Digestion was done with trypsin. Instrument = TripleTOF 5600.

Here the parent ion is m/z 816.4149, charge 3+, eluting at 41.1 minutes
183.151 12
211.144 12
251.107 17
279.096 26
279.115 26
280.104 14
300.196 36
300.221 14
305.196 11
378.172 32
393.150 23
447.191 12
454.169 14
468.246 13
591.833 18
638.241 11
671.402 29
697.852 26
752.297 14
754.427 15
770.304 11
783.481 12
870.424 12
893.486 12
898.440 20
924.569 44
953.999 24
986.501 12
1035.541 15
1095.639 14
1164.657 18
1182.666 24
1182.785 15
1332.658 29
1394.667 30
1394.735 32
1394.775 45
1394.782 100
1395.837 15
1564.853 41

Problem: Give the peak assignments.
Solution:
- y7, 671.402
- y9 +PR, 924.569
- y11 +GN, 1095.639
- y12 +S, 1182.666
- y12^2, 591.833
- y14 +PD, 1394.735
- y14^2, 697.852
- y15^2 +L, 754.427
- y16 +G, 1564.853
- y19^2 +NDL, 953.999
- y20^2 +Y, 1035.541
- b2 +YD, 279.096
- b3 +V, 378.172
- b6 +YND, 770.304
- y12-H2O, 1164.657
- b5-NH3, 638.241
- b6-H2O, 752.297
- a2, 251.107
- internal LP-CO, 183.151
- internal LP, 211.144

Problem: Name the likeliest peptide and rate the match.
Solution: YDVYNDLGLPDSGNPRPVLGGTK
Certainty: confident, 99%
Runners-up: none